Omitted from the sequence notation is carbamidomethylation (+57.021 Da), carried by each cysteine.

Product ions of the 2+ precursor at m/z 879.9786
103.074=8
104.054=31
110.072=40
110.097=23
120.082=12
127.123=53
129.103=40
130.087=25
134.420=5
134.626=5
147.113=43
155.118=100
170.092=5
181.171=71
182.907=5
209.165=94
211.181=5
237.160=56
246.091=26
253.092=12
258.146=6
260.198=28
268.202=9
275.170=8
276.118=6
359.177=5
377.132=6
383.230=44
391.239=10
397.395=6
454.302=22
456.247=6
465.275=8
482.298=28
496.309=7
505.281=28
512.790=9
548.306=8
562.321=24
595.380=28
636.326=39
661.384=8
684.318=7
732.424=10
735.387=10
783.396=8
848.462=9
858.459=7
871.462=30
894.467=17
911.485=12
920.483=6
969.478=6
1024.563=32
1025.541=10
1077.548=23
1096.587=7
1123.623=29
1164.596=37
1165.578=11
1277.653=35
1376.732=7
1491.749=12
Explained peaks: b1 (155.118); a1 (127.123); b3 (383.230); y1 (147.113); y1-H2O (129.103); y5 (636.326); y10 (1164.596); y11 (1277.653); b9 (1024.563); M immonium (104.054); precursor-NH3^2 (871.462); b10 (1123.623); y2 (260.198); y4 (505.281); b4 (482.298); b5 (595.380); MN internal (246.091); y1-NH3 (130.087); b10^2 (562.321); y9 (1077.548); a4 (454.302); b8-NH3 (894.467); y13 (1491.749); b8 (911.485); y6 (735.387); y3 (391.239); b9^2 (512.790); y7 (848.462); b2 (268.202); b4-NH3 (465.275); y12 (1376.732); MNM internal (377.132); b8^2 (456.247); NML internal (359.177)
ID: (+26)-KLDVLSNDLVMNMLK [90%]
Modified residues: an acetaldehyde adduct on the N-terminus
Theoretical neutral mass: 1757.9420 Da
Intensity explained: 65%
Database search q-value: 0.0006
Protein match: Fructose-1,6-bisphosphatase 1 (FBP1, P09467)
Organism: Homo sapiens

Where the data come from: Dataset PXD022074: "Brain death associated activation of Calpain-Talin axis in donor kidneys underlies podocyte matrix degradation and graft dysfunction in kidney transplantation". Organism(s): Homo sapiens. Conditions of this sample: run type: fraction series; material: kidney cortex biopsy, pooled; fraction: gel slice 16. The peptides come from proteins digested with trypsin. The experiment used Q Exactive HF as its mass spectrometer.